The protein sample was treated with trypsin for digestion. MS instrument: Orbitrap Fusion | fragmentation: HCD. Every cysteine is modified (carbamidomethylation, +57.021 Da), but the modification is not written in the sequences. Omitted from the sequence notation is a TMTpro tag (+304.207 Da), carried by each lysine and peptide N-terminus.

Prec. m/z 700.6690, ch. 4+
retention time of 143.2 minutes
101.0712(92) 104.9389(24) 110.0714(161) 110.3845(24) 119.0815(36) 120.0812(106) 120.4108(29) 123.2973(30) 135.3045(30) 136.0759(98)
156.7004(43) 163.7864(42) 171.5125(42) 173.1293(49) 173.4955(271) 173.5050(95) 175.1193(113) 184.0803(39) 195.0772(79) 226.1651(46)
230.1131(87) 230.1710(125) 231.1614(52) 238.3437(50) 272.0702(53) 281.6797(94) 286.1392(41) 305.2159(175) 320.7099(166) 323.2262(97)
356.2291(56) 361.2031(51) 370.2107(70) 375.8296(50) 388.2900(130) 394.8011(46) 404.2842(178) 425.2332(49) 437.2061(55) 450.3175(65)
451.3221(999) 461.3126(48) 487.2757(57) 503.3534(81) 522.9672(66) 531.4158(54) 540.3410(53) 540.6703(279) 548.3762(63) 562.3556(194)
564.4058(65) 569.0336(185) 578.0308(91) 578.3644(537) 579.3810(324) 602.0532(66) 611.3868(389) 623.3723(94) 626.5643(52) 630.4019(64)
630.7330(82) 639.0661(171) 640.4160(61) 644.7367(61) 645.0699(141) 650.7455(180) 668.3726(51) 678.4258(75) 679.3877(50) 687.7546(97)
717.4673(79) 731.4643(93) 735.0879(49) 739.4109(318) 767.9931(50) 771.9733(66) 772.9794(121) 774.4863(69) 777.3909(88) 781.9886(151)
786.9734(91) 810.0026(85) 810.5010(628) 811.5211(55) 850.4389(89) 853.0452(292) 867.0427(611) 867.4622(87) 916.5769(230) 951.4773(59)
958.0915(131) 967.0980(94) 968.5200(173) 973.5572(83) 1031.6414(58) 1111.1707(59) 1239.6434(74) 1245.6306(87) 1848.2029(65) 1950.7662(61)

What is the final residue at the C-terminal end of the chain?
Lysine (K).

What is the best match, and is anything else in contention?
RPNKPLFTGLVTQCQK, near certain, 99%

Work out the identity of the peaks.
101.0712 immonium Q; 120.0812 immonium F; 226.1651 y1 2+; 230.1131 TQ internal; 231.1614 b1 2+; 281.6797 y2-NH3 2+; 305.2159 intact tag; 370.2107 y3 2+; 451.3221 y1; 461.3126 b1; 540.6703 b9 3+; 562.3556 y2-NH3; 578.3644 b10 3+; 579.3810 y2; 611.3868 b11 3+; 645.0699 b12 3+; 687.7546 b13 3+; 731.4643 b7 2+; 739.4109 y3; 772.9794 b8-H2O 2+; 781.9886 b8 2+; 810.5010 b9 2+; 850.4389 y4-NH3; 867.0427 b10 2+; 916.5769 b11 2+; 958.0915 b12-H2O 2+; 967.0980 b12 2+; 968.5200 y5